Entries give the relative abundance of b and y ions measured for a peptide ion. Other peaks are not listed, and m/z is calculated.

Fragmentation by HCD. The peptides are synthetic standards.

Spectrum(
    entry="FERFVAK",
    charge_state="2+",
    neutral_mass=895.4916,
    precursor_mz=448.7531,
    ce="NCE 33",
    data=[
    (147.113, 100, "y1"),
    (750.393, 92, "b6"),
    (679.356, 91, "b5"),
    (580.288, 62, "b4"),
    (218.150, 48, "y2"),
    (433.219, 43, "b3"),
    (749.430, 27, "y6"),
    (620.388, 14, "y5"),
    (277.118, 8, "b2"),
    (310.698, 6, "y5++"),
    (464.287, 5, "y4"),
    (317.218, 4, "y3"),
    (340.182, 4, "b5++"),
    (290.648, 3, "b4++")
]
)

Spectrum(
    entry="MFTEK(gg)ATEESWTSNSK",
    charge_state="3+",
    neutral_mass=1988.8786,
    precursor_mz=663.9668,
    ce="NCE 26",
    data=[
    (856.392, 100, "y14++"),
    (536.267, 82, "y5"),
    (809.379, 71, "y7"),
    (722.347, 59, "y6"),
    (279.116, 49, "b2"),
    (938.421, 45, "y8"),
    (929.926, 43, "y15++"),
    (741.347, 38, "y12++"),
    (435.220, 30, "y4"),
    (1067.464, 23, "y9"),
    (1168.512, 22, "y10"),
    (1239.549, 18, "y11"),
    (805.868, 13, "y13++"),
    (147.113, 11, "y1"),
    (380.164, 11, "b3"),
    (751.344, 10, "b5"),
    (234.145, 9, "y2"),
    (822.381, 9, "b6"),
    (348.188, 7, "y3"),
    (361.677, 7, "y6++"),
    (405.193, 7, "y7++"),
    (923.429, 7, "b7"),
    (1268.546, 7, "b10"),
    (1052.472, 6, "b8"),
    (509.206, 5, "b4"),
    (584.759, 5, "y10++"),
    (1181.514, 5, "b9"),
    (462.218, 4, "b7++"),
    (469.714, 4, "y8++"),
    (591.261, 4, "b9++"),
    (526.740, 2, "b8++")
]
)

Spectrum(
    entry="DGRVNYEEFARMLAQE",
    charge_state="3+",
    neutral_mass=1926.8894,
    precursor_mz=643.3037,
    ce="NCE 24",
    data=[
    (826.896, 100, "b14++"),
    (791.378, 96, "b13++"),
    (890.925, 76, "b15++"),
    (148.060, 39, "y1"),
    (734.836, 18, "b12++"),
    (276.119, 14, "y2"),
    (347.156, 13, "y3"),
    (669.315, 10, "b11++"),
    (482.212, 8, "b8++"),
    (818.419, 8, "y7"),
    (963.417, 8, "b8"),
    (417.691, 7, "b7++"),
    (834.374, 7, "b7"),
    (705.331, 4, "b6"),
    (747.382, 4, "y6"),
    (542.268, 3, "b5"),
    (555.746, 3, "b9++"),
    (965.487, 3, "y8"),
    (353.169, 2, "b6++"),
    (591.281, 2, "y5"),
    (547.769, 1, "y9++"),
    (1094.530, 1, "y9")
]
)

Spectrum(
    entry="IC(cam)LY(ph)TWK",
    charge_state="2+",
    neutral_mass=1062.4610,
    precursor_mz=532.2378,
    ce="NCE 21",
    data=[
    (790.354, 100, "y5"),
    (274.122, 52, "b2"),
    (475.696, 43, "y6++"),
    (950.384, 39, "y6"),
    (677.269, 24, "y4"),
    (387.206, 7, "b3"),
    (147.113, 5, "y1"),
    (434.240, 3, "y3"),
    (630.236, 3, "b4"),
    (917.363, 3, "b6"),
    (333.192, 2, "y2")
]
)